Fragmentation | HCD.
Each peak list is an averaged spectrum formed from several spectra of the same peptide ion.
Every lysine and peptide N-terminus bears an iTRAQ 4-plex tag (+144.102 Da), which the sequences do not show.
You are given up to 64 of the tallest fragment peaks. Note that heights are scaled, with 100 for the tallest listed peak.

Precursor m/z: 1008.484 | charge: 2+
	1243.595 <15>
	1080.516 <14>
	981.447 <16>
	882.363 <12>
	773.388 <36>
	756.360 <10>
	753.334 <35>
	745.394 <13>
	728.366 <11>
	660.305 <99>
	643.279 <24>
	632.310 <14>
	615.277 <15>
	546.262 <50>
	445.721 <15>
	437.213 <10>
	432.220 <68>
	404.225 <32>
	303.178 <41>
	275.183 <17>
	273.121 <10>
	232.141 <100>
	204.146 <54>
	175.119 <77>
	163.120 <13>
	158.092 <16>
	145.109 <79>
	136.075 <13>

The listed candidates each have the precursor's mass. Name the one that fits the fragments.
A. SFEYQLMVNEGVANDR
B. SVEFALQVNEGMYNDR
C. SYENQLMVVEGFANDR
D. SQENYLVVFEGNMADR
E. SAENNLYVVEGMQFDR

Answer: E
Matched b and y ions stand at 2 for A, 2 for B, 2 for C, 2 for D and 11 for E.

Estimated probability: 99%
Peak labels:
- y1, 175.119
- y3, 437.213
- y6, 753.334
- y8, 981.447
- y9, 1080.516
- b1, 232.141
- b2, 303.178
- b3, 432.220
- b4, 546.262
- b5, 660.305
- b6, 773.388
- y1-NH3, 158.092
- y2-NH3, 273.121
- b5-NH3, 643.279
- b6-NH3, 756.360
- a1, 204.146
- a2, 275.183
- a3, 404.225
- a5, 632.310
- a6, 745.394
- imm Y, 136.075
- cleaved tag, 145.109